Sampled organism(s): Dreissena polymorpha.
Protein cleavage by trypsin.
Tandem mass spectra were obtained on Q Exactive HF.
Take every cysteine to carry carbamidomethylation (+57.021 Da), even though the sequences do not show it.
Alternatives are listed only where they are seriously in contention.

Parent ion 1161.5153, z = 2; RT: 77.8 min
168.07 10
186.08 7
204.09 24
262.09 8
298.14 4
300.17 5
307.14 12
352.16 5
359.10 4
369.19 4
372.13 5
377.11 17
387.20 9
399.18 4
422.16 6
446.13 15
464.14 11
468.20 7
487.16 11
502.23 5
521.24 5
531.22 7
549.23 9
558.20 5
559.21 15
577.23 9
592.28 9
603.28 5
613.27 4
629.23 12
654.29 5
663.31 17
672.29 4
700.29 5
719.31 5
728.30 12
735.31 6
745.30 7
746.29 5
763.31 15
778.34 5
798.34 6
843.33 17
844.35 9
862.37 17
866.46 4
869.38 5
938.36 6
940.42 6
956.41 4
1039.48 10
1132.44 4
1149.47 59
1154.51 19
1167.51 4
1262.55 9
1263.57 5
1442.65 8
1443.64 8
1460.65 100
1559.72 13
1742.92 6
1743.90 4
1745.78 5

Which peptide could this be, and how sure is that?
CTDSLWVPTLPNCDAAVDCK (confidence 0.99)

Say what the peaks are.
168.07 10 unknown
186.08 7 unknown
204.09 24 unknown
262.09 8 b2
298.14 4 unknown
300.17 5 int LW
307.14 12 y2
352.16 5 unknown
359.10 4 b3-18
369.19 4 unknown
372.13 5 int PNC
377.11 17 b3
387.20 9 int SLW
399.18 4 unknown
422.16 6 y3
446.13 15 b4-18
464.14 11 b4
468.20 7 unknown
487.16 11 int PNCD
502.23 5 int DSLW
521.24 5 y4
531.22 7 unknown
549.23 9 a5
558.20 5 int PNCDA
559.21 15 b5-18
577.23 9 b5
592.28 9 y5
603.28 5 unknown
613.27 4 unknown
629.23 12 int PNCDAA
654.29 5 unknown
663.31 17 y6
672.29 4 unknown
700.29 5 unknown
719.31 5 unknown
728.30 12 unknown
735.31 6 a6
745.30 7 b6-18
746.29 5 unknown
763.31 15 b6
778.34 5 y7
798.34 6 unknown
843.33 17 unknown
844.35 9 unknown
862.37 17 b7
866.46 4 unknown
869.38 5 unknown
938.36 6 y8
940.42 6 unknown
956.41 4 unknown
1039.48 10 unknown
1132.44 4 y10-17
1149.47 59 y10
1154.51 19 unknown
1167.51 4 unknown
1262.55 9 y11
1263.57 5 unknown
1442.65 8 y13-18
1443.64 8 y13-18 isotope
1460.65 100 y13
1559.72 13 y14
1742.92 6 unknown
1743.90 4 unknown
1745.78 5 y15